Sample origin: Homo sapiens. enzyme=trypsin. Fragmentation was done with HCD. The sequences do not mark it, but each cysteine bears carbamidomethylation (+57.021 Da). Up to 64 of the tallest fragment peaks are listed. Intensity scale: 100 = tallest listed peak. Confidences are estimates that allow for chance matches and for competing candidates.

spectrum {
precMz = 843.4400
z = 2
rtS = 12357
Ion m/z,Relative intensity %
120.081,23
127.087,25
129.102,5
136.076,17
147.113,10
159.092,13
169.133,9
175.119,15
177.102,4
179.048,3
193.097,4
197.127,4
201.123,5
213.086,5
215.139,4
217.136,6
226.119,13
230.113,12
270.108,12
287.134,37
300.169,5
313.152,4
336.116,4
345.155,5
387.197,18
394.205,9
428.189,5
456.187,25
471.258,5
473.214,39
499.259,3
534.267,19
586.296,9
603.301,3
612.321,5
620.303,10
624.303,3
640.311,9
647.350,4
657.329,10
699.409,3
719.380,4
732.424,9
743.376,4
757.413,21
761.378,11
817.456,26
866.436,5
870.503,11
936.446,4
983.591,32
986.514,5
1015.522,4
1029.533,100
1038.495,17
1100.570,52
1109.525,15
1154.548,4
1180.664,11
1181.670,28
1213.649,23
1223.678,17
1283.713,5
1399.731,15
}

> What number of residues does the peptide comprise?
14 amino acid residues.

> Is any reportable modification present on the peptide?
Yes, it has carbamylation on the N-terminus.

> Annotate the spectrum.
120.081: immonium F
159.092: immonium W
175.119: y1
213.086: int. PD
270.108: b2-17
287.134: b2
300.169: int. WL
387.197: y3
456.187: b3-17
473.214: b3
534.267: y4
586.296: b4
640.311: b5-17
647.350: y5
657.329: b5
817.456: y7
1029.533: y9
1100.570: y10
1213.649: y11
1399.731: y12

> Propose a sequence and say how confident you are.
1) (carb)-DKWLAPDGLIFPDR (99%)

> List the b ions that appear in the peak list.
b2, b3, b4 and b5.

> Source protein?
Protein arginine N-methyltransferase 1 (PRMT1, Q99873), residues 182 to 195.